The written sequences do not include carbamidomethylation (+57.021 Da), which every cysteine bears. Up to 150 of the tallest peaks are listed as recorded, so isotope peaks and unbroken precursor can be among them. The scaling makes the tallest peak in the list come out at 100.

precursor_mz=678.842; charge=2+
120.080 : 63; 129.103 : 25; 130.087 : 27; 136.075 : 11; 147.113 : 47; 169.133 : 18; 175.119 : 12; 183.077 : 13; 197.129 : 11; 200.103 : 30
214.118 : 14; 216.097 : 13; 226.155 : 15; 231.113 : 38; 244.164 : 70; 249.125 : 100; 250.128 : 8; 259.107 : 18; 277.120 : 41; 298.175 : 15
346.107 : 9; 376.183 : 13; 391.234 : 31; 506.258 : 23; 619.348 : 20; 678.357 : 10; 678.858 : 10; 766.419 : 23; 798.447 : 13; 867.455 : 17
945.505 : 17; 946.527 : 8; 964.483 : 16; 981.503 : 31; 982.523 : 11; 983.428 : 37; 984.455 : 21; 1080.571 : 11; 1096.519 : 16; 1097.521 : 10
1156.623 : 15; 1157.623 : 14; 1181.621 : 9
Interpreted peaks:
immonium F	120.080
y1-H2O	129.103
y1-NH3	130.087
y1	147.113
int(VN)	214.118
int(NT)	216.097
y2-H2O	226.155
y2	244.164
a2	249.125
a2 M+1	250.128
b2-H2O	259.107
b2	277.120
b3	376.183
y3	391.234
y4	506.258
y5	619.348
y6	766.419
y7	867.455
y8-NH3	964.483
y8	981.503
y9	1080.571
b9-NH3	1096.519
b9-NH3 M+1	1097.521
Possible peptides:
1) EFVNTFIDFPK | 99%
PTMs: none | Bonds covered: 9 of 10 | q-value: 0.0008 | Order not fixed by the main ion series: E1-F2

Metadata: The sample originates from Rattus norvegicus. The sample: material: neonatal cardiomyocyte and sympathetic neuron co-culture cells; treatment: co-culture with sympathetic stellate neurons. Proteins were cut into peptides with trypsin. The experiment used Q Exactive as its mass spectrometer.